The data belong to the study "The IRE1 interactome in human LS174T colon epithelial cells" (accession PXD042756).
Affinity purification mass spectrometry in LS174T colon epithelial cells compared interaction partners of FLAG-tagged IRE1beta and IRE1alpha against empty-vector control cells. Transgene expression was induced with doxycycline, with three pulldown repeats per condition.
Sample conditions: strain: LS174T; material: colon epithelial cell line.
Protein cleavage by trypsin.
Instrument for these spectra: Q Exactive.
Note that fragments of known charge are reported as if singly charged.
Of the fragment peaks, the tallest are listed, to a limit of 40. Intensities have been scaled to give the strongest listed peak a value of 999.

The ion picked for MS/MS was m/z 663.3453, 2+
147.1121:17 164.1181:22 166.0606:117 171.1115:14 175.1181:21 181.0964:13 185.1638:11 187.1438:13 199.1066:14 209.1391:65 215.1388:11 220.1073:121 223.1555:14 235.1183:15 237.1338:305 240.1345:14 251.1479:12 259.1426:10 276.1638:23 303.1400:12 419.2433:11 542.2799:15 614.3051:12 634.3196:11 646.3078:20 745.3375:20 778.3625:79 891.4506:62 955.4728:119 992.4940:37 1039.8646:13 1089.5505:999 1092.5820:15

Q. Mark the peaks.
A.
ion	m/z
y1 +R	175.12
y2 +T	276.16
y6	634.32
y8 +GS	778.36
y9 +L	891.45
y10 +T	992.49
y11 +P	1089.55
b2 +VH	237.13
y2-NH3	259.14
a2	209.14
internal LG	171.11
internal PT-H2O	181.10
internal TL-CO	187.14
internal PT	199.11
internal TL	215.14
internal HP	235.12

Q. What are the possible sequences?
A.
1. VHPTLGSGTAETR: firm, 99%

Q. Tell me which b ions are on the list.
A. b2.

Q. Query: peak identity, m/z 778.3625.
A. m/z 778.3625 corresponds to y8, i.e. the last 8 residues (GSGTAETR), charge 1+.

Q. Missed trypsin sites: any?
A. No, none.